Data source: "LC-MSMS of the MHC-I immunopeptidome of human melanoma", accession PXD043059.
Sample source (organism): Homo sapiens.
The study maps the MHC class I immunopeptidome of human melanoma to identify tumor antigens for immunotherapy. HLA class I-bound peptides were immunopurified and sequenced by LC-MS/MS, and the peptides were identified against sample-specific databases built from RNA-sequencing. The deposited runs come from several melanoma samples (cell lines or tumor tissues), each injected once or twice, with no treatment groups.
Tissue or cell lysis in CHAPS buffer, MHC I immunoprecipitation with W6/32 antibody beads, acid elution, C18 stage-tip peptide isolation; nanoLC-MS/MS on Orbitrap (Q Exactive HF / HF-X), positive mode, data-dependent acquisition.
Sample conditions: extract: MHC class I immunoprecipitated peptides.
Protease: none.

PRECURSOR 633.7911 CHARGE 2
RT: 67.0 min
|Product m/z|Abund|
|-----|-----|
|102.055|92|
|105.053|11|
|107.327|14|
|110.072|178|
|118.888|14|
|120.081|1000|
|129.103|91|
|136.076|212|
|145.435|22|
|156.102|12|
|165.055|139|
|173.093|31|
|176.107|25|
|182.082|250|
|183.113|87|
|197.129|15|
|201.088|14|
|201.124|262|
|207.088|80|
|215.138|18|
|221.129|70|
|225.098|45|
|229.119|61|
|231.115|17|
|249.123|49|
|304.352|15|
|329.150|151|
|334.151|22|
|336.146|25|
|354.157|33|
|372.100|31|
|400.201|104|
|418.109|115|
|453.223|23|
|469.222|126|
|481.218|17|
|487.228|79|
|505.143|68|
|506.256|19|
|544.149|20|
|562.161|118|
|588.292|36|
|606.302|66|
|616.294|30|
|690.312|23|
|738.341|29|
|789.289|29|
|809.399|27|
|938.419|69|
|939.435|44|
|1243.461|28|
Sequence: FTKEMTAEFY, probability 0.99
Mods: none; Precursor error: +3.0 ppm; Share of listed intensity explained: 49%; Bonds covered: 6 of 9; Source protein: Transformation/transcription domain-associated protein (TRRAP, Q9Y4A5); Residues: 3113-3122; Organism: Homo sapiens; Neutral mass: 1265.568 Da
Labelled peaks: 120.081: imm. F | 182.082: y1 | 136.076: imm. Y | 329.150: y2 | 102.055: imm. E | 221.129: a2 | 938.419: b8 | 249.123: b2 | 173.093: internal TA | 738.341: b6 | 809.399: b7 | 506.256: b4 | 231.115: b2-H2O | 201.088: internal AE